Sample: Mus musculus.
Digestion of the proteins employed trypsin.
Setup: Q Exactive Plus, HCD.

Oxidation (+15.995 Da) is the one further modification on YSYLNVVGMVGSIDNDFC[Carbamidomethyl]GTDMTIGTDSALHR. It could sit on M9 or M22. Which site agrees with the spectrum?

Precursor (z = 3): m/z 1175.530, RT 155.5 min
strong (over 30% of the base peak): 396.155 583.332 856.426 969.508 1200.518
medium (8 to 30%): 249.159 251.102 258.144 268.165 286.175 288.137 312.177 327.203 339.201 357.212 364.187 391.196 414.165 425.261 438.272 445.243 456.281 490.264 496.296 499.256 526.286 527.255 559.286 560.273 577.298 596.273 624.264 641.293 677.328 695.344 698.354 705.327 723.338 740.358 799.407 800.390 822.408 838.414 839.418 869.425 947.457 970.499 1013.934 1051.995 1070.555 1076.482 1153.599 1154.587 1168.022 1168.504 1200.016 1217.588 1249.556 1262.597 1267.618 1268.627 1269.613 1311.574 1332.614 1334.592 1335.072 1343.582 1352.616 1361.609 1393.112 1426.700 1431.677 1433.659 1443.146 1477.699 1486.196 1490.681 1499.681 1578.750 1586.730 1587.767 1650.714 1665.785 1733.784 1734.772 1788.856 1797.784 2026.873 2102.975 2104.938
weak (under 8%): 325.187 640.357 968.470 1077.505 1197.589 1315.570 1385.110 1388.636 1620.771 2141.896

Site = M22; peptide = YSYLNVVGMVGSIDNDFC[Carbamidomethyl]GTDM[Oxidation]TIGTDSALHR. M22 fits y22^2 at 1200.016, y11 at 1217.588 and y16 at 1797.784; the alternative, M9, fails to.

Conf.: 0.99
Peaks accounted for:
b2	251.102
internal-GSI	258.144
internal-VGM	288.137
y2	312.177
internal-LNV	327.203
internal-VGSI	357.212
internal-SYL	364.187
y7-H2O^2	391.196
b3-H2O	396.155
b3	414.165
y3	425.261
internal-YLNV	490.264
y4	496.296
a4	499.256
b4	527.255
y5	583.332
b5-NH3	624.264
b5	641.293
y6	698.354
b6-NH3	723.338
b6	740.358
y7	799.407
b7-NH3	822.408
y8-H2O	838.414
b7	839.418
y8	856.426
y9	969.508
y18^2	1013.934
y10	1070.555
y11-CH4SO	1153.599
y22-CH4SO^2	1168.022
y22^2	1200.016
y22^2+i	1200.518
y11	1217.588
y23^2	1249.556
y12-CH4SO	1268.627
y25-CH4SO^2	1311.574
y12-NH3	1315.570
y12	1332.614
y25-H2O^2	1334.592
y25-NH3^2	1335.072
y25^2	1343.582
y26^2	1393.112
y13	1433.659
y14	1490.681
y28^2	1499.681
y15-CH4SO	1586.730
y15	1650.714
y16-CH4SO	1733.784
y16	1797.784
y18	2026.873
y19	2141.896